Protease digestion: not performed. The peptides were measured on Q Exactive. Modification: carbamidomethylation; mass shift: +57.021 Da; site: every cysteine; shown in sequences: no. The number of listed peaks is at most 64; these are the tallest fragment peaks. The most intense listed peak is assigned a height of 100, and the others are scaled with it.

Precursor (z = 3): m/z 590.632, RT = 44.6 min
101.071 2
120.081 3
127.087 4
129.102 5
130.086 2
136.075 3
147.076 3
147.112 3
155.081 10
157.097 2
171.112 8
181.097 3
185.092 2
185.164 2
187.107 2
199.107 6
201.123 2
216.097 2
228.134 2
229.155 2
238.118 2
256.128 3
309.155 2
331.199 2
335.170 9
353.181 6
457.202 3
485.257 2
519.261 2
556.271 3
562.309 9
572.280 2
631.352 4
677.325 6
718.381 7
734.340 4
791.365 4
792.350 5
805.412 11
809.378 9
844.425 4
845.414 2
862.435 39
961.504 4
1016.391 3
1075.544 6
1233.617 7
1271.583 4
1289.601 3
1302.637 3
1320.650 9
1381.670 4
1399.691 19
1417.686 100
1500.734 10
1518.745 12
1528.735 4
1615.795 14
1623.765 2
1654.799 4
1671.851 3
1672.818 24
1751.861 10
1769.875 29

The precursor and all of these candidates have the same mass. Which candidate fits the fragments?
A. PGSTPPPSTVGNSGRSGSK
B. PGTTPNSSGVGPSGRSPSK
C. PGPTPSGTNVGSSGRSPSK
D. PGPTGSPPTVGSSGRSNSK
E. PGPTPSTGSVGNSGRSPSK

(C)
The counts of b and y ions that match are 6 for A, 9 for B, 18 for C, 8 for D and 14 for E.

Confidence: 99%
Interpreted peaks:
- 147.112: y1
- 331.199: y3
- 631.352: y6
- 718.381: y7
- 805.412: y8
- 862.435: y9
- 961.504: y10
- 1075.544: y11
- 1233.617: y13
- 1320.650: y14
- 1417.686: y15
- 1518.745: y16
- 1615.795: y17
- 1672.818: y18
- 155.081: b2
- 353.181: b4
- 809.378: b9
- 1623.765: b18
- 129.102: y1-H2O
- 130.086: y1-NH3
- 157.097: y3-H2O 2+
- 844.425: y9-H2O
- 845.414: y9-NH3
- 1302.637: y14-H2O
- 1399.691: y15-H2O
- 1500.734: y16-H2O
- 1654.799: y18-H2O
- 335.170: b4-H2O
- 519.261: b6-H2O
- 677.325: b8-H2O
- 791.365: b9-H2O
- 792.350: b9-NH3
- 127.087: a2
- 1769.875: p
- 171.112: int(PT-CO)
- 181.097: int(PT-H2O)
- 185.092: int(PS)
- 199.107: int(PT)
- 216.097: int(TN)
- 238.118: int(GPT-H2O)
- 256.128: int(GPT)
- 457.202: int(PSGTN)
- 556.271: int(PSGTNV)